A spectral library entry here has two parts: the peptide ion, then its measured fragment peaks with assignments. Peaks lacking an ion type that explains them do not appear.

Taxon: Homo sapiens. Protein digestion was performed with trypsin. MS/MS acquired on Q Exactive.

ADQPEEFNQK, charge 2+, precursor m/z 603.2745
peak 187.0708 2 (b2); peak 356.1456 1 (int PEE); peak 389.2131 1 (y3); peak 446.2158 3 (y7^2+); peak 501.2379 3 (y8-H2O^2+); peak 519.2585 2 (y4-NH3); peak 536.2843 6 (y4); peak 665.3260 10 (y5);
peak 794.3737 8 (y6); peak 891.4188 100 (y7)
Posterior probability: 0.99

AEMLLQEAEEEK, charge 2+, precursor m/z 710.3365
peak 147.1125 1 (y1); peak 173.0922 4 (a2); peak 201.0869 14 (b2); peak 217.1364 4 (int ML-CO); peak 245.1319 3 (int ML); peak 258.1454 2 (y2-H2O); peak 276.1548 3 (y2); peak 332.1279 17 (b3);
peak 387.1872 5 (y3-H2O); peak 405.1982 4 (y3); peak 417.2175 2 (a4); peak 445.2125 7 (b4); peak 534.2407 7 (y4); peak 605.2773 17 (y5); peak 716.3058 10 (y6-H2O); peak 734.3202 32 (y6);
peak 845.3536 59 (y7-NH3); peak 862.3778 54 (y7); peak 975.4620 100 (y8); peak 1088.5443 54 (y9); peak 1219.5923 32 (y10)
Posterior probability: 0.99

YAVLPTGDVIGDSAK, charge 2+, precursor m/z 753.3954
peak 207.1134 2 (a2); peak 235.1078 9 (b2); peak 334.1764 10 (b3); peak 371.1569 2 (int PTGD); peak 470.2261 2 (int PTGDV); peak 477.2316 4 (y5); peak 530.2711 6 (y11^2+); peak 583.3083 2 (int PTGDVI);
peak 590.3138 4 (y6); peak 689.3857 5 (y7); peak 861.4327 9 (y9); peak 962.4785 14 (y10); peak 1041.5181 10 (y11-H2O); peak 1059.5326 100 (y11); peak 1172.6199 14 (y12)
Posterior probability: 0.99

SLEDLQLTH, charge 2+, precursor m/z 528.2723
peak 156.0770 15 (y1); peak 173.1287 69 (a2); peak 201.1235 17 (b2); peak 215.1393 2 (int LT); peak 227.0665 2 (int ED-H2O); peak 229.1175 2 (int DL); peak 239.1141 8 (y2-H2O); peak 242.1504 7 (int LQ);
peak 245.0768 3 (int ED); peak 257.1248 18 (y2); peak 312.1548 4 (b3-H2O); peak 370.2091 23 (y3); peak 470.2629 6 (int DLQL); peak 481.2412 25 (y4-NH3); peak 486.2192 11 (int EDLQ); peak 498.2660 10 (y4);
peak 611.3530 31 (y5); peak 726.3796 51 (y6); peak 837.4125 45 (y7-H2O); peak 855.4208 100 (y7)
Posterior probability: 0.99